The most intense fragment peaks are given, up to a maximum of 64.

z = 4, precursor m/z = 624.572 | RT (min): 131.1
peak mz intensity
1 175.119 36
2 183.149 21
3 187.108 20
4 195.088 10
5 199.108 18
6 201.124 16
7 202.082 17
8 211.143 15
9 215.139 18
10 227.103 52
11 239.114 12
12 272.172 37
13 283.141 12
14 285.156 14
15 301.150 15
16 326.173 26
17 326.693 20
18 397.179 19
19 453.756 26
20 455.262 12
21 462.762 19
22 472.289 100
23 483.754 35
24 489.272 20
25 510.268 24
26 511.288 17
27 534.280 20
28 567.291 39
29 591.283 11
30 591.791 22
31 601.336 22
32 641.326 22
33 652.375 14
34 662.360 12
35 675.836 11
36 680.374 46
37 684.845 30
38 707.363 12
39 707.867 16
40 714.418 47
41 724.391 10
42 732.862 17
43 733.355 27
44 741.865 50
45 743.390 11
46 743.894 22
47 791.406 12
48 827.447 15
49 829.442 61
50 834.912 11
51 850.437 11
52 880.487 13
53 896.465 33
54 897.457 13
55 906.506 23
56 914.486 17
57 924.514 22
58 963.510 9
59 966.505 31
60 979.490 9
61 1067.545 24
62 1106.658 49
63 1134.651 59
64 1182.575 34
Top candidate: TTHGIGLFSVNSVDTHDLEPSIR - 99%
PTMs: none | Chemical formula: C108H171N31O37 | Share of listed intensity explained: 66% | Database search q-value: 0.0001 | Source protein: Vacuolar ATPase assembly protein VMA22 (CELE_F02E9.1, O01314) | Residues: 30-52 | Observed mass: 2494.259 Da | Order taken from the database: T1-G4, P20-I22
Explained peaks:
ion	m/z
y1	175.12
y4	472.29
y5	601.34
y6	714.42
y7	829.44
y8	966.51
y8++	483.75
y9	1067.55
y9++	534.28
y10	1182.58
y10++	591.79
y11++	641.33
y12++	684.85
y13++	741.87
y14++	791.41
y15++	834.91
b4	397.18
b5	510.27
b6	567.29
b7	680.37
b8	827.45
b9	914.49
y4-NH3	455.26
y12-H2O++	675.84
y13-H2O++	732.86
y13-NH3++	733.36
b7-H2O	662.36
b9-H2O	896.47
a7	652.38
SV internal	187.11
HG internal	195.09
EP-CO internal	199.11
SI internal	201.12
NS internal	202.08
EP internal	227.10
TH internal	239.11
SVN-H2O internal	283.14
SVN internal	301.15

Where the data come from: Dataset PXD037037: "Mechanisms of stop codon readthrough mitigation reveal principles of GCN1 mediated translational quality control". The study's record names Caenorhabditis elegans and Homo sapiens. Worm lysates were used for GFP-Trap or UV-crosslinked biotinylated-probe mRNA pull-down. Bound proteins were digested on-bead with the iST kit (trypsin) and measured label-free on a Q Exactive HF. Proteolysis: trypsin. Acquisition: HCD on Q Exactive HF.